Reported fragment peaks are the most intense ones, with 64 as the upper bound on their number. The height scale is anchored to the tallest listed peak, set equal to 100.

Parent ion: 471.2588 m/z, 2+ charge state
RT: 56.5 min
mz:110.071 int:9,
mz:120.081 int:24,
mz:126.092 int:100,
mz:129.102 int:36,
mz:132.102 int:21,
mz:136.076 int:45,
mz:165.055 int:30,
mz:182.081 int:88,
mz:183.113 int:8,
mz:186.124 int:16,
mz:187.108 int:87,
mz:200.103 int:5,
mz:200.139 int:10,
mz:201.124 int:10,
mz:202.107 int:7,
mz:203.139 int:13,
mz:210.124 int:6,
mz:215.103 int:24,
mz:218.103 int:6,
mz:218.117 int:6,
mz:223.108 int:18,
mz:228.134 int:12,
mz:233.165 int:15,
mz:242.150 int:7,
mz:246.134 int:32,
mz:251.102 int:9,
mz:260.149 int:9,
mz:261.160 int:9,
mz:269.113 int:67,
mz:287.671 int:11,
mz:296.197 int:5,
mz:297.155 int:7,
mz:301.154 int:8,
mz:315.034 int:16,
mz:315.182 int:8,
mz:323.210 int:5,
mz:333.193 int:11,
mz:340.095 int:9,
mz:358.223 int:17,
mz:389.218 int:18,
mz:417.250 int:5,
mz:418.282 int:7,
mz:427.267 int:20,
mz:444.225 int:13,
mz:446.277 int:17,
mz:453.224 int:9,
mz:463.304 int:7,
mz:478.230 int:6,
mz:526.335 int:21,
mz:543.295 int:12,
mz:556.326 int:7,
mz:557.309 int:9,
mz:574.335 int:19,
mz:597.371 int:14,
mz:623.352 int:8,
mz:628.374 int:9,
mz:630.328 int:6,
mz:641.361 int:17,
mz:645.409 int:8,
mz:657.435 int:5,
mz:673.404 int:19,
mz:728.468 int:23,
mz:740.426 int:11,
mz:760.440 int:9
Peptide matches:
- GKFIQVSY: firm
Modified residues: none | Molecular formula: C45H68N10O12 | Precursor mass error: +1.3 ppm | Matched intensity: 35% | Cleavages seen: 6 of 7 | Organism: Homo sapiens | Observed mass: 940.503 Da | Order not shown by the fragments: G1-K2
Assignments: {"imm F": 120.081, "imm Y": 136.076, "y1": 182.081, "b2": 186.124, "y2-H2O": 251.102, "y2": 269.113, "b5^2+": 287.671, "b3-H2O": 315.182, "b3": 333.193, "internal FIQ": 389.218, "a4": 418.282, "b4": 446.277, "y4-H2O": 478.230, "b5-H2O": 556.326, "b5-NH3": 557.309, "b5": 574.335, "a6": 645.409, "b6": 673.404, "b7": 760.440}

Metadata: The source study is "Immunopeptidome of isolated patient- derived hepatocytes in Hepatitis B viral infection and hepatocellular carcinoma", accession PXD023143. The sample is from Homo sapiens. Recorded for this sample: extract: HLA-I bound peptides (immunoprecipitation). Keep in mind that nobody digested this sample with a protease before measuring it. The fragmentation method was HCD, and the measurements were made on Orbitrap Fusion Lumos.